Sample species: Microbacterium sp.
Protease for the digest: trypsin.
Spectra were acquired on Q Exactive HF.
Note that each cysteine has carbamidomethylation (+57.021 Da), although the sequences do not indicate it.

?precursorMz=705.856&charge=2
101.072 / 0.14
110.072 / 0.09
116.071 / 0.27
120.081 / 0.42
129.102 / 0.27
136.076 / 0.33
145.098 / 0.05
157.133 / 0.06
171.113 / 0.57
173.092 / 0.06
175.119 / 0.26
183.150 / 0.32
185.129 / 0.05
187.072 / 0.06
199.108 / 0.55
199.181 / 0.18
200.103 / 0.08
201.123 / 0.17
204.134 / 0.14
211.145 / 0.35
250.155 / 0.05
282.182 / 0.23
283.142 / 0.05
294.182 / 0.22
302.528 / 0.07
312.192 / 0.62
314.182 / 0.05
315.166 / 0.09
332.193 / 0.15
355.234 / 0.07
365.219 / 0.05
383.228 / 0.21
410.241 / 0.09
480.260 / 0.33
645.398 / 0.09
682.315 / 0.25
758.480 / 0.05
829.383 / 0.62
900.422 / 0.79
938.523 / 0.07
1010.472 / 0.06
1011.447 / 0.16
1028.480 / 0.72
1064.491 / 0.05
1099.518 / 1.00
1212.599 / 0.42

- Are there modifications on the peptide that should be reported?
  No reportable modification.

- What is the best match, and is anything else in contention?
  TPLAQAFSDFASR, probability 99%

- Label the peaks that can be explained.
  imm(Q) 101.07
imm(F) 120.08
LA-CO internal 157.13
a2 171.11
y1 175.12
PL-CO internal 183.15
LA internal 185.13
b2 199.11
AQ internal 200.10
PL internal 211.15
PLA internal 282.18
b3-H2O 294.18
b3 312.19
a4 355.23
b4-H2O 365.22
b4 383.23
PLAQ internal 410.24
y4 480.26
y6 682.32
y7 829.38
y8 900.42
y9-H2O 1010.47
y9-NH3 1011.45
y9 1028.48
y10 1099.52
y11 1212.60

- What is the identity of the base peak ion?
  It is y10 at m/z 1099.518: the last 10 residues (AQAFSDFASR), charge 1+.

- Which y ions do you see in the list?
  y1, y4, y6, y7, y8, y9, y10 and y11.

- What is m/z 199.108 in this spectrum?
  Assignment for m/z 199.108: b2, i.e. the first 2 residues (TP), charge 1+.

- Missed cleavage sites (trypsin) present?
  No missed cleavages.